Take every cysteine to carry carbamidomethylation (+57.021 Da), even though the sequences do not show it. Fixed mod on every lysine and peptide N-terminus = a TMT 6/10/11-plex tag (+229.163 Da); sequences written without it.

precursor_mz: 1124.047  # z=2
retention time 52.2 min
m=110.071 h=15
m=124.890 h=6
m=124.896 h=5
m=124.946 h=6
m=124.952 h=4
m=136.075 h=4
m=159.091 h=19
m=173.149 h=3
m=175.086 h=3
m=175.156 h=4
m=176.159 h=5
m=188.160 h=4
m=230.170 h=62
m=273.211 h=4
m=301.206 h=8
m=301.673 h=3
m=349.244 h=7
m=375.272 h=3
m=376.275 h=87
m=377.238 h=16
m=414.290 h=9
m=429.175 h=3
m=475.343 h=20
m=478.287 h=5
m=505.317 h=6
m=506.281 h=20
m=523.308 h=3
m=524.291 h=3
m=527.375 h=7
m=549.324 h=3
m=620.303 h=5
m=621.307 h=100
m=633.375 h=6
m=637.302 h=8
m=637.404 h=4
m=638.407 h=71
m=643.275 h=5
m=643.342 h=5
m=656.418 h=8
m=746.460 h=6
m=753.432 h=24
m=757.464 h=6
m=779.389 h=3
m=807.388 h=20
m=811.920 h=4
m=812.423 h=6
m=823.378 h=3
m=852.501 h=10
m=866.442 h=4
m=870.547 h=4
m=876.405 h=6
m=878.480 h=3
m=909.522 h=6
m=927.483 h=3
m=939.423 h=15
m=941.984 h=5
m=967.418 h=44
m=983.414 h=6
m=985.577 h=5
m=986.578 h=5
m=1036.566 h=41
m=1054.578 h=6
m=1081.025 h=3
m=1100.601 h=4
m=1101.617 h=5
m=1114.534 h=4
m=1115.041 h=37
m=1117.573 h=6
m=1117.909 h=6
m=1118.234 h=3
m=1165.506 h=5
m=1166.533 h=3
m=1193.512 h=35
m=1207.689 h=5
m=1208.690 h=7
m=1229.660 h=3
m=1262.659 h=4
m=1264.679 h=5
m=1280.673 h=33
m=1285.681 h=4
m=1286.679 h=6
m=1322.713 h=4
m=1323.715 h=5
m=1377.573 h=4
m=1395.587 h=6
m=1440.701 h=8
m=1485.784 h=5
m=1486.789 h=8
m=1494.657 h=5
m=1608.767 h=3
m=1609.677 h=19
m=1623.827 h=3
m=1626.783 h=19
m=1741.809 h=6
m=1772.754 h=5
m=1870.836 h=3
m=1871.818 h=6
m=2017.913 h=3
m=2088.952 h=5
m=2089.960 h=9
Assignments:
| m/z | ion |
|---|---|
| 136.075 | imm. Y |
| 159.091 | imm. W |
| 230.170 | tag ion |
| 349.244 | a1 |
| 376.275 | y1 |
| 377.238 | b1 |
| 429.175 | internal-PEW[Oxidation] |
| 475.343 | y2 |
| 478.287 | a2 |
| 506.281 | b2 |
| 621.307 | b3 |
| 638.407 | y3 |
| 643.275 | internal-PEW[Oxidation]VD |
| 753.432 | y4 |
| 779.389 | a4 |
| 807.388 | b4 |
| 852.501 | y5 |
| 939.423 | a5 |
| 967.418 | b5 |
| 1036.566 | y6-H2O |
| 1054.578 | y6 |
| 1115.041 | precursor-H2O^2 |
| 1193.512 | b7 |
| 1262.659 | y8-H2O |
| 1280.673 | y8 |
| 1377.573 | b8-H2O |
| 1395.587 | b8 |
| 1440.701 | y9 |
| 1494.657 | b9 |
| 1608.767 | y10-H2O |
| 1609.677 | b10 |
| 1626.783 | y10 |
| 1741.809 | y11 |
| 1772.754 | b11 |
| 1870.836 | y12 |
| 1871.818 | b12 |
Shortlist: {"FEDWCPEW[Oxidation]VDYVK": "90%"}
Modifications: oxidation on W8
Intensity explained: 71%
Cleavages seen: 11 of 12
Protein: Sulfite reductase (tusE, A0A6P1ZFL0)
Organism: Oceanidesulfovibrio marinus
Neutral mass: 2246.079 Da

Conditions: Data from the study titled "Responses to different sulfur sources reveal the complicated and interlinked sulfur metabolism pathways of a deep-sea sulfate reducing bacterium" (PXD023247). The sample analysed here came from Oceanidesulfovibrio marinus. Sample details: run type: fraction series; strain: CS1; material: cells. Proteolysis was carried out with trypsin. Tandem mass spectra were obtained on Q Exactive Plus by means of HCD fragmentation.